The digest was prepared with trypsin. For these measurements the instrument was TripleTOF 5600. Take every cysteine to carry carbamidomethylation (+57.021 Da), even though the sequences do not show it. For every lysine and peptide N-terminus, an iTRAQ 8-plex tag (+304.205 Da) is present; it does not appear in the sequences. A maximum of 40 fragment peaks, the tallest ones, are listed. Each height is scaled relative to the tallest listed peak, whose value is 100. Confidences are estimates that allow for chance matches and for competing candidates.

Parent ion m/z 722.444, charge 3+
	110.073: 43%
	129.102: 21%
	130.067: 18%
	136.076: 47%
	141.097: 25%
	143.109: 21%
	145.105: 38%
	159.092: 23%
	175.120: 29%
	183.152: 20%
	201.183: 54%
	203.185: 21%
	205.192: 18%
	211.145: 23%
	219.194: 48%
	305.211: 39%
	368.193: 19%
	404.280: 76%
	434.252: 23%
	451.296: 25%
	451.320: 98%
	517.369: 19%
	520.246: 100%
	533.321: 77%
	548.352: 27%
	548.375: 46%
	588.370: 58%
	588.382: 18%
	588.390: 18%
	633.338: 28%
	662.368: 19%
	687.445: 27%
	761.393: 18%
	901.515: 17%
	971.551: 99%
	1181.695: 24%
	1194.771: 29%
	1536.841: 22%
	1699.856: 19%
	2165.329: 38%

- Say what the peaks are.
  451.320 (y1+); 588.382 (y2+); 687.445 (y3+); 1194.771 (y8+); 404.280 (b1+); 533.321 (b2+); 971.551 (b7+); 1181.695 (b9+); 2165.329 (parent+); 368.193 (int(PVGN)); 110.073 (Imm-H); 305.211 (cleaved tag)

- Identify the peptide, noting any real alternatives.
  VEPVGNAPLLALVHK
Confidence: firm, 99%
Other candidates: none

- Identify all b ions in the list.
  b1, b2, b7 and b9.

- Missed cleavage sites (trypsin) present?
  The peptide contains none.

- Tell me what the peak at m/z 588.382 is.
  Ion: y2+. m/z: 588.382. Corresponds to the last 2 residues (HK), charge 1+.